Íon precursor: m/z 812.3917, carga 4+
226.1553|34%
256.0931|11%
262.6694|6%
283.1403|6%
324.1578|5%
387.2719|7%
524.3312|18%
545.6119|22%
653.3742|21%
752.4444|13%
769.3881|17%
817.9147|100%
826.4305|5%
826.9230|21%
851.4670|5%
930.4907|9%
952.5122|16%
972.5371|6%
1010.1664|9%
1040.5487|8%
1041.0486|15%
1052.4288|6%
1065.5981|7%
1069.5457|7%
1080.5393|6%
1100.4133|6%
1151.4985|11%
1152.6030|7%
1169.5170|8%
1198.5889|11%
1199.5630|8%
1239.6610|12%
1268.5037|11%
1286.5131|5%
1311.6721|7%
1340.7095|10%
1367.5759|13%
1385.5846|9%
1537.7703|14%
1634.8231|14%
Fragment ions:
1198.5889,b(10)
1311.6721,b(11) +I
1537.7703,b(13) +EP
769.3881,b(13) 2+
1634.8231,b(14) +P
817.9147,b(14) 2+
545.6119,b(14) 3+
Call: C(+57.02)QTPIKMKPNIEPPENVEWSGAEASMFR (prob. 35%)

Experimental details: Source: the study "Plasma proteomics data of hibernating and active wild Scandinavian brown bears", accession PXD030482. Taxonomy: Ursus arctos arctos. Digestion enzyme: trypsin. Instrument and fragmentation method: Q Exactive HF, HCD.